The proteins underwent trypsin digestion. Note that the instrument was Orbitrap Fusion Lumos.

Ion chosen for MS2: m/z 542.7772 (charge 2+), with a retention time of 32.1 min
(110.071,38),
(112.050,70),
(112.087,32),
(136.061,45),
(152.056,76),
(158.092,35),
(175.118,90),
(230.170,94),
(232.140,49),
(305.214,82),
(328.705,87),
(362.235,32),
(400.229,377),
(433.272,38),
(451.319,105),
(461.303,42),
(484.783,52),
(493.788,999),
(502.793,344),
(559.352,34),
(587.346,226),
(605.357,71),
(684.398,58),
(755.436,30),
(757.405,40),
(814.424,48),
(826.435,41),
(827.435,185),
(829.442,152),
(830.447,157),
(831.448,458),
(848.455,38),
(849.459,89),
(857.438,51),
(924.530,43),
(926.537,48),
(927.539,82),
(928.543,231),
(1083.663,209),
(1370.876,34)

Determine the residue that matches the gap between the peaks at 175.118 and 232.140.
The spacing of 57.022 matches glycine (G), whose residue mass is 57.021.

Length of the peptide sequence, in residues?
It has 8 residues.

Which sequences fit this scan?
[+304.2071]-GVGS[+79.9663]PAGR
Estimated probability: 0.99

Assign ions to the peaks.
112.087 [immonium R-NH3], 158.092 [y1-NH3], 175.118 [y1], 232.140 [y2], 305.214 [cleaved tag], 362.235 [b1], 400.229 [y4], 461.303 [b2], 493.788 [precursor-H3PO4^2], 587.346 [b4-H3PO4], 684.398 [b5-H3PO4], 755.436 [b6-H3PO4]

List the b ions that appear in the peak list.
b1 and b2.

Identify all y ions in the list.
y1, y2 and y4.

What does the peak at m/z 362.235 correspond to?
Ion: b1. m/z: 362.235. Corresponds to the first residue (G), charge 1+.